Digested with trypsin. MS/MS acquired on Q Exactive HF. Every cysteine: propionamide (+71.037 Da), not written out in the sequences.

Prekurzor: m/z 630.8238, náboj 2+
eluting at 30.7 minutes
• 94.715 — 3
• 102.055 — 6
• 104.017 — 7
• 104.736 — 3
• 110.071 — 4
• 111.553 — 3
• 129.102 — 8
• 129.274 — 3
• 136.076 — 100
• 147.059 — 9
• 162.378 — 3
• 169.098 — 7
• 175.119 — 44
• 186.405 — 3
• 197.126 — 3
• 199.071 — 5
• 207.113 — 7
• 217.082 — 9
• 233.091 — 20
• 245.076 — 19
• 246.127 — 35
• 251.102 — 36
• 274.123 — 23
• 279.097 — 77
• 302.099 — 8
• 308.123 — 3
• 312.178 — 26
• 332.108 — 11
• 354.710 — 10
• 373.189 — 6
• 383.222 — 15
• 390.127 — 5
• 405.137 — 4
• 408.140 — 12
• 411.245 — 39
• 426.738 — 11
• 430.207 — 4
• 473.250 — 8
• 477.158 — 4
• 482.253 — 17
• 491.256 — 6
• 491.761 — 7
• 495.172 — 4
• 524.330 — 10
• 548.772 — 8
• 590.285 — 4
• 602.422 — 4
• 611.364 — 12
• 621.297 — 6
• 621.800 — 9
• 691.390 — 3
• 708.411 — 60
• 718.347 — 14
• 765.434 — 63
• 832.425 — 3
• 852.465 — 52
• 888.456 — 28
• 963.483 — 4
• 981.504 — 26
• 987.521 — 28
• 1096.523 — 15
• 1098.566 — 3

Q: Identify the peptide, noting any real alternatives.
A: CVVGIQANTER
Match confidence: high, 99%

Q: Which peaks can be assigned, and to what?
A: Imm-E = 102.055; a1 = 147.059; y1 = 175.119; a2 = 246.127; b2 = 274.123; b3 = 373.189; b4 = 430.207; y5 = 590.285; y6 = 718.347; y8 = 888.456; y9 = 987.521

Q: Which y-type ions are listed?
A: y1, y5, y6, y8 and y9.

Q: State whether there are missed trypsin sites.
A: None were missed.